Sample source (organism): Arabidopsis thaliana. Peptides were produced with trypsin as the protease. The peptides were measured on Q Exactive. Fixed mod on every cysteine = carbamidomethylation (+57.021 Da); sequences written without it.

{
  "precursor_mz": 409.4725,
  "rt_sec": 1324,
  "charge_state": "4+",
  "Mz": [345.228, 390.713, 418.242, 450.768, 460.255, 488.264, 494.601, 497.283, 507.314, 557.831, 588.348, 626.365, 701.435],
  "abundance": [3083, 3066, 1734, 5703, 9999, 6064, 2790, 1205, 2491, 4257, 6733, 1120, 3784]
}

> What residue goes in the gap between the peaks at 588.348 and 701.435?
The spacing of 113.087 matches leucine or isoleucine (L/I), whose residue mass is 113.084.

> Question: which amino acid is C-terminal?
That is arginine (R).

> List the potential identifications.
GPNDHTIAQIKDAVR
Confidence: 99%

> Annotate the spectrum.
y4 = 460.255, y5 = 588.348, y8++ = 450.768, y10++ = 557.831, y6 = 701.435, y3 = 345.228, y9++ = 507.314, y11++ = 626.365

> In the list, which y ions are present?
y3, y4, y5, y6, y8, y9, y10 and y11.

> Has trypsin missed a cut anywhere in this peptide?
Missed cleavage count: 1; located after K11.